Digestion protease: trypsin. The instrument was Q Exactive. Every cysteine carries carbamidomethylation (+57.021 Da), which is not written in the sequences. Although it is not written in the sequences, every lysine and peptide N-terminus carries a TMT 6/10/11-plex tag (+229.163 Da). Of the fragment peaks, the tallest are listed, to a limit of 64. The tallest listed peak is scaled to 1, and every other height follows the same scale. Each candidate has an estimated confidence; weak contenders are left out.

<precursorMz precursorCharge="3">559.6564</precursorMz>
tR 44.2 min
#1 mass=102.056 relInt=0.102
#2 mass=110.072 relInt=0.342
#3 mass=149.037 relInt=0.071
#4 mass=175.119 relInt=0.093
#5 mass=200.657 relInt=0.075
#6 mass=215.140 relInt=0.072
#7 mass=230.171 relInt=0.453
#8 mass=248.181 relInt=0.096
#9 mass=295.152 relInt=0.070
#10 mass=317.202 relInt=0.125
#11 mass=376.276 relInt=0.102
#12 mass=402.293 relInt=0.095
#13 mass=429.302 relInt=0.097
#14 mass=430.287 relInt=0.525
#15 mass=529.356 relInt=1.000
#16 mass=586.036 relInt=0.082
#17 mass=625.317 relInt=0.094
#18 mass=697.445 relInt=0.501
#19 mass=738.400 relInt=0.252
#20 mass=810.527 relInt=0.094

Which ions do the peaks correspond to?
175.119 y1 | 625.317 y5 | 738.400 y6 | 317.202 b1 | 430.287 b2 | 529.356 b3 | 697.445 b5 | 810.527 b6 | 295.152 y2-17 | 402.293 a2 | 102.056 E immonium | 110.072 H immonium | 230.171 intact tag

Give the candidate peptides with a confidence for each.
SIVPALEIANQHR
Chance of being right: 0.99

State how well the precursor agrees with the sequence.
Calculation gives m/z 559.6597, hence an error of -5.9 ppm.

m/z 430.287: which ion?
The signal at m/z 430.287 is annotated b2: the first 2 residues (SI), charge 1+.

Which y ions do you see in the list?
y1, y5 and y6.